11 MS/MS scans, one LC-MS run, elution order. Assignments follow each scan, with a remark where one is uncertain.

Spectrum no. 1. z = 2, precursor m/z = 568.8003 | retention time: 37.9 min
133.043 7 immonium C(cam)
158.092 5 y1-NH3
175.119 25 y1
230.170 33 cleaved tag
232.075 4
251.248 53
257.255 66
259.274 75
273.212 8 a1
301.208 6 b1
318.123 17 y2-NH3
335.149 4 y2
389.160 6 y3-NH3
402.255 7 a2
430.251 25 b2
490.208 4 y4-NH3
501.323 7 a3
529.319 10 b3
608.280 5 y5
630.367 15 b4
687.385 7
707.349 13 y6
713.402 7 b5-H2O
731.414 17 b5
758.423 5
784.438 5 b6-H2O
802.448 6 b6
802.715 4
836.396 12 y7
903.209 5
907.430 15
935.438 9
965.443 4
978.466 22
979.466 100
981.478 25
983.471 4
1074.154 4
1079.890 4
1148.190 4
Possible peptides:
* (+229.16)-AEVTTAC(+57.02)R | 0.99

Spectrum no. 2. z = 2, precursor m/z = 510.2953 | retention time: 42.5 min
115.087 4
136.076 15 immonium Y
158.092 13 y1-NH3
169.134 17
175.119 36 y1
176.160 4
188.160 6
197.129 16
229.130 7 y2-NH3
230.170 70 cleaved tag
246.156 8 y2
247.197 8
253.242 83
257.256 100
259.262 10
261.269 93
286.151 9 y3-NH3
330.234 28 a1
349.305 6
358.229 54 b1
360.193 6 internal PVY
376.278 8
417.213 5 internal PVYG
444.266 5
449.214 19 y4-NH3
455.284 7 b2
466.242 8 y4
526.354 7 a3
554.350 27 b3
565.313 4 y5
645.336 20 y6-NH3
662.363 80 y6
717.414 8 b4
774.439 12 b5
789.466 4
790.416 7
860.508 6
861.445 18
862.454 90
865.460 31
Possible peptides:
* (+229.16)-QPVYGAR | 0.99

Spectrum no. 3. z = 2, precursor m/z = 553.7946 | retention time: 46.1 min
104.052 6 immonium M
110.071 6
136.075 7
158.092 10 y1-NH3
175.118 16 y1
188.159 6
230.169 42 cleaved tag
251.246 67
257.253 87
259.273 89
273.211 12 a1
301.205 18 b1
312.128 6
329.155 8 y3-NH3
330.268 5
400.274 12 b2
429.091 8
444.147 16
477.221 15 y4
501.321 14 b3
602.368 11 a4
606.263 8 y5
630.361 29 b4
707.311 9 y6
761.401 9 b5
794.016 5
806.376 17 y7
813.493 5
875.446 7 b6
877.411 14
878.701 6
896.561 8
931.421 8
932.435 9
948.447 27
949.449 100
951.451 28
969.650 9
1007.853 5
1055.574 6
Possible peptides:
* (+229.16)-AVTEMNGR | 0.99

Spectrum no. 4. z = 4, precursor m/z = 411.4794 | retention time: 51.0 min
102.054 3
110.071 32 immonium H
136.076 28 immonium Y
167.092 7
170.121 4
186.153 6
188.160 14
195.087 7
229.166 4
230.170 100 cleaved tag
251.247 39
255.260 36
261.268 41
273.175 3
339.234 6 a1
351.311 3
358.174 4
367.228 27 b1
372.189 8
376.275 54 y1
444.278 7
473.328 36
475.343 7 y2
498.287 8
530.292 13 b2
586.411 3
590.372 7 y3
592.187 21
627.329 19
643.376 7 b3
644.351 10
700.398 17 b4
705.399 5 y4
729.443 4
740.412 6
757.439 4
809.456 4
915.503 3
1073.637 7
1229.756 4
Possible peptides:
* (+229.16)-HYLGHTDDVK(+229.16) | 0.99

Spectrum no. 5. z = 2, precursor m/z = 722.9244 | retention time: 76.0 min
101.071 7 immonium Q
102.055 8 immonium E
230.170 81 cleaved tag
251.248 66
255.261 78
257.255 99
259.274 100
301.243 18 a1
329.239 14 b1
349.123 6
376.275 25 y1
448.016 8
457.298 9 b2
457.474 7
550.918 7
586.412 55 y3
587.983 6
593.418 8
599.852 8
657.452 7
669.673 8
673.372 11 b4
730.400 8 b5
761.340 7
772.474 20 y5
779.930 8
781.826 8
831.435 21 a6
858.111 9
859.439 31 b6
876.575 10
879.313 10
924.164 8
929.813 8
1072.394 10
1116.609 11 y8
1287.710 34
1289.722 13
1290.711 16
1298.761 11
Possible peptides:
* (+229.16)-VQSEGEPIK(+229.16) | 0.99

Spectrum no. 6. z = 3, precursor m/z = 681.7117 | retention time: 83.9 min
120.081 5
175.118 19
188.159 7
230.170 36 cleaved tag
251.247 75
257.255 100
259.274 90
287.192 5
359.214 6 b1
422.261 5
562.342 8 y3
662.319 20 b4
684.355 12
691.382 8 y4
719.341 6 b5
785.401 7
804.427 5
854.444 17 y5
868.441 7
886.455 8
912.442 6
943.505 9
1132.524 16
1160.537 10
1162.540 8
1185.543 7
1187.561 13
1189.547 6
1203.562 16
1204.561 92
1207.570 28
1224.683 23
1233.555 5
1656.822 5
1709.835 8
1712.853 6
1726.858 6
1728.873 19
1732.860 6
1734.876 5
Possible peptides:
* (+229.16)-ESTDGLK(+229.16)YEGEK(+229.16) | 0.90
Probably co-isolated: (+229.16)-GYSFTTTAER (2+, m/z 681.35): 175.118: y1, 684.355: b4, 785.401: b5, 886.455: b6, 912.442: y8

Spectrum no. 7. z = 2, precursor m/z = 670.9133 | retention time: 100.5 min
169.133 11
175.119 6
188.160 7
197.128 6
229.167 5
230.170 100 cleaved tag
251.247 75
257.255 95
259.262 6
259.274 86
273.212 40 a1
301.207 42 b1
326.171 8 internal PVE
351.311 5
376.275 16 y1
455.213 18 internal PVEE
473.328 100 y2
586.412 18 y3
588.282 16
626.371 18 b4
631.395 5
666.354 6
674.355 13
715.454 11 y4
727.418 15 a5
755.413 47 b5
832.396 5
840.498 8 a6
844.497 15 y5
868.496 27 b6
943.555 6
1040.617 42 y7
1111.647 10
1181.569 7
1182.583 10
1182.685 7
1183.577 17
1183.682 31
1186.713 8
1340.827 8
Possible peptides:
* (+229.16)-APVEELPK(+229.16) | 0.99

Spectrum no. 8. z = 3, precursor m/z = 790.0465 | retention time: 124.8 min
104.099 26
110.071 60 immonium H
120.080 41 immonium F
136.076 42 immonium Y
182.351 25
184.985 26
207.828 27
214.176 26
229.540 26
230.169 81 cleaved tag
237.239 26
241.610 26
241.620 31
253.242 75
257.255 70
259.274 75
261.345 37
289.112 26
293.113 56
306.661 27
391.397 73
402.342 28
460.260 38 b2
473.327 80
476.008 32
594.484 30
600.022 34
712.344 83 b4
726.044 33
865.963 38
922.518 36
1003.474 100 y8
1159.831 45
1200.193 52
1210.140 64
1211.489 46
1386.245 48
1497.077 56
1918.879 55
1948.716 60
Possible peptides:
* (+229.16)-TEHDFYETIQESQNIER | 0.60

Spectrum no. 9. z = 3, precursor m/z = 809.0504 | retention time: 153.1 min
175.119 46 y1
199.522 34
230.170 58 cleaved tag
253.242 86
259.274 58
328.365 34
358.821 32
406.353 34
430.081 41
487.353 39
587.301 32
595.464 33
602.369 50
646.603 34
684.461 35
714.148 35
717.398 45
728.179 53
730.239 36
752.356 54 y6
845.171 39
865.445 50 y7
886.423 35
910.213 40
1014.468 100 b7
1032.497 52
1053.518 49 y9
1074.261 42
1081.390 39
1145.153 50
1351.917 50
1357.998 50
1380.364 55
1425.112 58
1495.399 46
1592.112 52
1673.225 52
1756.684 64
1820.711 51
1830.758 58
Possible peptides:
* (+229.16)-FFSSNSDTEQTSLGEYVER | 0.90

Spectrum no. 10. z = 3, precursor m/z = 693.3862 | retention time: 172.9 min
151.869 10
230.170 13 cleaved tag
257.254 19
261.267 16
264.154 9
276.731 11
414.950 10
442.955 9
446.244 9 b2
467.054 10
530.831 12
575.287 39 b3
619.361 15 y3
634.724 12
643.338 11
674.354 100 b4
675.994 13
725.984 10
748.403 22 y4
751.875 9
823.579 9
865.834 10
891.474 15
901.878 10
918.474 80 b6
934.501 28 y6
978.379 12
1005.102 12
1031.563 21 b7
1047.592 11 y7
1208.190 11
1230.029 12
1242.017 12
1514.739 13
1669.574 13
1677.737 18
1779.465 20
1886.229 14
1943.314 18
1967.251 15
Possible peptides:
* (+229.16)-DTEVPFIISVENEK(+229.16) | 0.99

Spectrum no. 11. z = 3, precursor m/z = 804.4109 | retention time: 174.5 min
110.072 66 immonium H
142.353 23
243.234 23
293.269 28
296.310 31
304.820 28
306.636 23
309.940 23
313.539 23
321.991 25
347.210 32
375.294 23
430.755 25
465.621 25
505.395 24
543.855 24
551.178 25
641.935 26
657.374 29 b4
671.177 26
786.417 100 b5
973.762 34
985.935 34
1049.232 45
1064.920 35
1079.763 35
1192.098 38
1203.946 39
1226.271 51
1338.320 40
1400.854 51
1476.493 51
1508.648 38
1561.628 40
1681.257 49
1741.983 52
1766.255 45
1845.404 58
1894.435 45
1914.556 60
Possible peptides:
* (+229.16)-LANEEHIVENIVSNEMANR | 0.60

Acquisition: The biological source of the sample is Mytilus galloprovincialis. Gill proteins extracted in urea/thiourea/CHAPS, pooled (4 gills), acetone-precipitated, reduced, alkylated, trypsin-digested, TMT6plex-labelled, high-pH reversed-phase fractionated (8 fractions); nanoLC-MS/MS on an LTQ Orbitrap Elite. Sample details: run type: fraction series; material: gills; mixed conditions: control, solvent control (acetone) and TDCPP 10 µg/L at 7 and 28 days; extract: high pH reversed-phase peptide fraction; fraction: fraction 3. Enzyme: trypsin. The mass spectrometer was LTQ Orbitrap Elite.